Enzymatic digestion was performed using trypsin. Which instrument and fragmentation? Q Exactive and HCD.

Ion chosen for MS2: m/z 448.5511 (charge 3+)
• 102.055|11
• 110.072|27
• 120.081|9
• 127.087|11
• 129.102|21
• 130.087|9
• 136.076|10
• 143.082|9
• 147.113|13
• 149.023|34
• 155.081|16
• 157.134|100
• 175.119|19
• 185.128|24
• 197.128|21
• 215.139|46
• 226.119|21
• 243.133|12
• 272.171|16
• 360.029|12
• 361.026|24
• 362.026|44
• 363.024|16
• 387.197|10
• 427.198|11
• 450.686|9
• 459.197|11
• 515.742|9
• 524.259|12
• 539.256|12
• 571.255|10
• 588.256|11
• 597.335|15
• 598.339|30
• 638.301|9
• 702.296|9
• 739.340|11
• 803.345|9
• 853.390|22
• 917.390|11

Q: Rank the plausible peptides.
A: ALEINTNHM[Oxidation]ER
Estimated probability: 99%

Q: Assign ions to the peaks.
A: [(102.055, "immonium E"), (110.072, "immonium H"), (157.134, "a2"), (175.119, "y1"), (185.128, "b2"), (387.197, "y3-CH4SO"), (427.198, "y7-CH4SO^2"), (450.686, "y7-NH3^2"), (459.197, "y7^2"), (515.742, "y8^2"), (524.259, "y4-CH4SO"), (571.255, "y9-H2O^2"), (588.256, "y4"), (638.301, "y5-CH4SO"), (702.296, "y5"), (803.345, "y6"), (853.390, "y7-CH4SO"), (917.390, "y7")]